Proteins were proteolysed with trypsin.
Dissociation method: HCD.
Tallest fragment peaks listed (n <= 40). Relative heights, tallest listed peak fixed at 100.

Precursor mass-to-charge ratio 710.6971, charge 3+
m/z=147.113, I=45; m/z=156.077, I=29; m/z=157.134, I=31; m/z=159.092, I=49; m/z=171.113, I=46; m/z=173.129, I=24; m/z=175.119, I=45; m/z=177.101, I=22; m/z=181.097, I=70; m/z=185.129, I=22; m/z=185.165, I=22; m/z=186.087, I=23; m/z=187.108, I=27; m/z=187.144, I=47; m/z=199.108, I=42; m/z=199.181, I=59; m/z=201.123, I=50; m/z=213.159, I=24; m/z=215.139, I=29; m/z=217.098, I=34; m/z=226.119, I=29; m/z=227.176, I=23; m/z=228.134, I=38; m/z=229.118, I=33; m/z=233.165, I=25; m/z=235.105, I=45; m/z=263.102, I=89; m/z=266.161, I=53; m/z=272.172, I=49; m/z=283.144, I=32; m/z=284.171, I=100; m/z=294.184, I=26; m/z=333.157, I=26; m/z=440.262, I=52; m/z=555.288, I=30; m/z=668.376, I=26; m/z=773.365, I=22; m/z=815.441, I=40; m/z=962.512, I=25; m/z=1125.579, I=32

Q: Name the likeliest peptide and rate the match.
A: {"FDVQGFPTIYFFIDGVHK": 0.99}

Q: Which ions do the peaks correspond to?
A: 147.113 is y1+, 284.171 is y2+, 440.262 is y4+, 555.288 is y5+, 668.376 is y6+, 815.441 is y7+, 962.512 is y8+, 1125.579 is y9+, 263.102 is b2+, 266.161 is y2-H2O+, 773.365 is b7-H2O+, 235.105 is a2+, 333.157 is int. QGF

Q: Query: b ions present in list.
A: b2.